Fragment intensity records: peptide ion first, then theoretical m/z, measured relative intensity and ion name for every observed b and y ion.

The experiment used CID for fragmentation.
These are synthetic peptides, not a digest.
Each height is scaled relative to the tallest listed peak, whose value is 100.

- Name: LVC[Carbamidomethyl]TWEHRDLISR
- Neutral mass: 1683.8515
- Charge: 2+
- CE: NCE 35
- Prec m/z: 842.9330
1197.547,100.00 = b9
488.319,92.87 = y4
896.506,30.62 = y7
603.346,24.49 = y5
655.819,20.41 = b10^2
448.757,17.35 = y7^2
599.277,16.32 = b9^2
712.361,15.31 = b11^2
1082.520,13.27 = b8
736.857,12.24 = y11^2
606.318,9.19 = y9^2
656.841,9.19 = y10^2
755.877,8.16 = b12^2
1423.715,7.14 = b11
789.360,6.12 = b6
926.419,6.12 = b7
375.235,5.10 = y3
786.391,5.10 = y12^2
1310.631,5.10 = b10
1510.747,5.10 = b12
262.151,4.08 = y2
373.190,3.06 = b3
513.278,3.06 = y8^2
759.447,3.06 = y6
474.238,2.04 = b4
1025.549,2.04 = y8
1211.628,2.04 = y9
1312.676,2.04 = y10
541.764,1.02 = b8^2
660.317,1.02 = b5

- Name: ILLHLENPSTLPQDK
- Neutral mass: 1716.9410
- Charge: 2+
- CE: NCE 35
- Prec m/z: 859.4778
487.251,100.00 = y4
689.852,93.99 = y12^2
1128.553,58.98 = y10
1231.704,58.98 = b11
885.468,54.00 = y8
746.394,52.98 = y13^2
1241.637,50.00 = y11
833.488,46.00 = b7
999.511,42.99 = y9
719.445,29.00 = b6
590.402,27.00 = b5
477.318,21.00 = b4
600.335,18.01 = y5
1118.620,12.00 = b10
1378.696,9.00 = y12
701.383,8.00 = y6
802.936,8.00 = y14^2
788.415,7.00 = y7
1571.843,7.00 = b14
786.425,5.00 = b14^2
728.912,4.00 = b13^2
1017.573,4.00 = b9
262.140,3.00 = y2
930.541,3.00 = b8
1456.816,3.00 = b13
340.259,2.00 = b3
390.198,2.00 = y3
616.356,2.00 = b11^2
1328.757,2.00 = b12
1491.780,2.00 = y13
564.780,1.00 = y10^2

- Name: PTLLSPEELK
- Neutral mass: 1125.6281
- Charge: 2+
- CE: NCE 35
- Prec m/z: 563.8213
512.308,100.00 = b5
702.367,83.98 = y6
615.335,58.01 = y5
928.535,54.98 = y8
815.451,49.00 = y7
609.361,22.00 = b6
312.192,21.00 = b3
425.276,20.00 = b4
867.446,16.00 = b8
518.282,14.00 = y4
199.108,12.00 = b2
389.239,12.00 = y3
1029.583,12.00 = y9
260.197,10.00 = y2
464.771,9.00 = y8^2
515.295,9.00 = y9^2
738.403,9.00 = b7
980.530,4.00 = b9
408.229,2.00 = y7^2
308.171,1.00 = y5^2

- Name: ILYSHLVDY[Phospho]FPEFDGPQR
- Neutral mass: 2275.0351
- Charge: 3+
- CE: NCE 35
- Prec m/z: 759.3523
945.442,100.00 = y8
473.225,89.99 = y8^2
592.773,79.00 = b9^2
1331.607,60.99 = b10
910.403,40.99 = b14^2
719.347,38.99 = y6
1184.539,37.99 = b9
457.252,31.01 = y4
666.307,30.00 = b10^2
572.279,24.00 = y5
848.390,18.99 = y7
546.759,18.01 = y9^2
779.355,16.00 = b12^2
852.889,16.00 = b13^2
1025.441,16.00 = y16^2
714.834,15.00 = b11^2
938.913,15.00 = b15^2
614.330,12.00 = b5
668.274,10.00 = y10^2
826.482,9.00 = b7
1051.469,9.00 = b17^2
941.509,7.00 = b8
400.230,6.00 = y3
725.787,6.00 = y11^2
727.414,6.00 = b6
1092.511,5.00 = y9
227.175,3.00 = b2
775.322,3.00 = y12^2
360.177,2.00 = y6^2
471.258,2.00 = b8^2
831.864,2.00 = y13^2
943.909,2.00 = y15^2
987.440,2.00 = b16^2

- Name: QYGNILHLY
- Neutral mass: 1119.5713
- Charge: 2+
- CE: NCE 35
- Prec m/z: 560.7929
545.308,100.00 = y4
432.224,85.01 = y3
658.392,41.99 = y5
829.457,32.01 = y7
470.256,28.00 = b8^2
295.165,15.00 = y2
182.081,9.00 = y1
292.129,9.00 = b2
413.714,5.00 = b7^2
689.362,4.00 = b6
826.421,4.00 = b7
415.232,3.00 = y7^2
496.764,3.00 = y8^2
772.435,3.00 = y6
349.151,2.00 = b3
386.721,2.00 = y6^2
463.194,2.00 = b4
576.278,2.00 = b5
939.505,2.00 = b8
992.520,2.00 = y8

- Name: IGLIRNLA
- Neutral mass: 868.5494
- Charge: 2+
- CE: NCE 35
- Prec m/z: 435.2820
390.758,100.00 = b7^2
586.367,87.50 = y5
756.473,72.51 = y7
473.283,62.50 = y4
699.451,54.98 = y6
667.425,52.49 = b6
350.229,50.00 = y6^2
284.197,32.50 = b3
334.216,25.00 = b6^2
171.113,20.00 = b2
203.139,17.50 = y2
378.740,15.00 = y7^2
397.281,15.00 = b4
553.382,15.00 = b5
780.509,7.50 = b7
317.182,5.00 = y3

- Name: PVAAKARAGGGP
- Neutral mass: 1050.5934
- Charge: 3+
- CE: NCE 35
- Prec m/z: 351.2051
428.243,100.00 = y10^2
468.772,74.41 = b11^2
477.778,47.68 = y11^2
197.128,15.11 = b2
116.071,13.95 = y1
440.262,9.30 = b10^2
268.166,6.98 = b3
339.203,6.98 = b4
585.310,6.98 = y7
173.092,5.81 = y2
357.206,5.81 = y8^2
392.725,5.81 = y9^2
467.298,3.49 = b5
514.273,3.49 = y6
293.159,2.33 = y7^2
411.751,2.33 = b9^2
269.671,1.16 = b6^2
383.240,1.16 = b8^2

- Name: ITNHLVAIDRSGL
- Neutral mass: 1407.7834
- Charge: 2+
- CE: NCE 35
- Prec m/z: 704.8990
830.473,100.00 = y8
731.405,68.99 = y7
943.557,43.99 = y9
579.325,37.01 = b5
678.393,34.01 = b6
660.367,27.00 = y6
547.283,26.00 = y5
540.812,21.00 = y10^2
432.257,18.99 = y4
597.833,16.00 = y11^2
648.357,16.00 = y12^2
466.241,15.00 = b4
862.515,15.00 = b8
749.430,14.00 = b7
977.541,11.00 = b9
1080.616,10.00 = y10
639.352,9.00 = b12^2
567.325,8.00 = b10^2
610.841,6.00 = b11^2
1194.659,4.00 = y11
415.740,1.00 = y8^2

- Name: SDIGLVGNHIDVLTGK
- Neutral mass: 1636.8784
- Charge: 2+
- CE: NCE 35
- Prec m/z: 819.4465
1053.569,100.00 = y10
718.417,91.02 = y14^2
1152.637,50.98 = y11
661.875,30.00 = y13^2
1121.559,23.00 = b11
1220.627,22.00 = b12
1333.711,21.00 = b13
517.334,17.00 = y5
882.504,17.00 = y8
996.547,16.00 = y9
576.822,14.00 = y11^2
632.361,14.00 = y6
1006.532,14.00 = b10
486.256,13.00 = b5
745.445,12.00 = y7
418.266,11.00 = y4
633.364,10.00 = y12^2
305.182,9.00 = y3
585.324,9.00 = b6
893.448,9.00 = b9
1434.759,9.00 = b14
1322.743,7.00 = y13
373.172,6.00 = b4
1265.721,4.00 = y12
441.756,3.00 = y8^2
527.288,3.00 = y10^2
1435.827,3.00 = y14
1491.780,3.00 = b15
642.346,2.00 = b7
746.394,2.00 = b15^2
756.389,2.00 = b8
498.777,1.00 = y9^2
775.930,1.00 = y15^2